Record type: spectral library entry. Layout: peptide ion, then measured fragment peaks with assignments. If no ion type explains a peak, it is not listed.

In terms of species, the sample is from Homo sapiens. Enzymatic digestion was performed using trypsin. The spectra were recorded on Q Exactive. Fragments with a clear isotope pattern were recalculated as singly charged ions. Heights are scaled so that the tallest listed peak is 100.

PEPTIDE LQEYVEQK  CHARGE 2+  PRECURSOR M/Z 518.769
147.112 16 y(1)
225.123 18 b(2)-NH3
242.149 39 b(2)
257.160 11 y(2)-H2O
258.144 9 y(2)-NH3
275.171 13 y(2)
386.200 14 y(3)-H2O
404.209 11 y(3)
453.214 12 y(7)-H2O^2
503.280 13 y(4)
666.342 20 y(5)
795.375 100 y(6)
Certainty: 99%

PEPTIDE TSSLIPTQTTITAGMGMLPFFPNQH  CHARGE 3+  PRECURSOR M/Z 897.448
156.077 4 y(1)
171.076 3 b(2)-H2O
189.087 3 b(2)
212.103 3 internal-PN
217.133 7 internal-PF-CO
230.113 2 internal-TQ
245.128 8 internal-PF
258.108 13 b(3)-H2O
267.109 3 y(2)-NH3
276.118 5 b(3)
284.135 3 y(2)
309.156 4 internal-PTQ-H2O
327.166 5 internal-PTQ
340.161 9 internal-PNQ
343.199 5 internal-ITAG
361.208 5 a(4)
371.192 22 b(4)-H2O
389.203 21 b(4)
392.196 4 internal-PFF
398.178 3 y(3)
428.213 4 internal-PTQT
474.293 8 a(5)
478.204 5 y(4)-NH3
484.276 8 b(5)-H2O
487.229 3 internal-FPNQ
495.231 53 y(4)
500.252 2 y(8)^2
502.286 19 b(5)
529.260 4 internal-PTQTT
642.295 13 y(5)
731.346 9 internal-PFFPNQ
789.370 6 y(6)
869.393 5 y(7)-NH3
886.419 100 y(7)
999.502 13 y(8)
1125.617 2 b(11)-H2O
1130.554 3 y(9)
1187.572 10 y(10)
1372.722 3 b(14)
1375.633 6 y(12)
1560.784 3 b(16)
Certainty: 99%

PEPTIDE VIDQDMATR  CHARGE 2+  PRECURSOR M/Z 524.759
175.119 8 y(1)
185.165 33 a(2)
201.123 12 internal-ID-CO
213.160 7 b(2)
229.118 5 internal-ID
244.094 2 internal-DQ
276.166 1 y(2)
328.189 1 b(3)
347.204 4 y(3)
359.119 4 internal-DQD
478.243 11 y(4)
593.271 14 y(5)
704.301 8 y(6)-NH3
721.329 21 y(6)
836.355 100 y(7)
949.442 12 y(8)
Certainty: 99%

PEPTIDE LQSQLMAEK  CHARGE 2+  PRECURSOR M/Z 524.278
147.112 8 y(1)
216.096 12 internal-QS
225.122 11 b(2)-NH3
242.150 19 b(2)
258.143 8 y(2)-H2O
276.154 7 y(2)
329.181 18 b(3)
347.192 19 y(3)
440.212 4 b(4)-NH3
460.220 7 y(4)-H2O
478.229 16 y(4)
591.318 15 y(5)
702.338 2 y(6)-NH3
719.376 4 y(6)
806.404 100 y(7)
916.454 16 y(8)-H2O
917.437 20 y(8)-NH3
934.464 11 y(8)
Certainty: 99%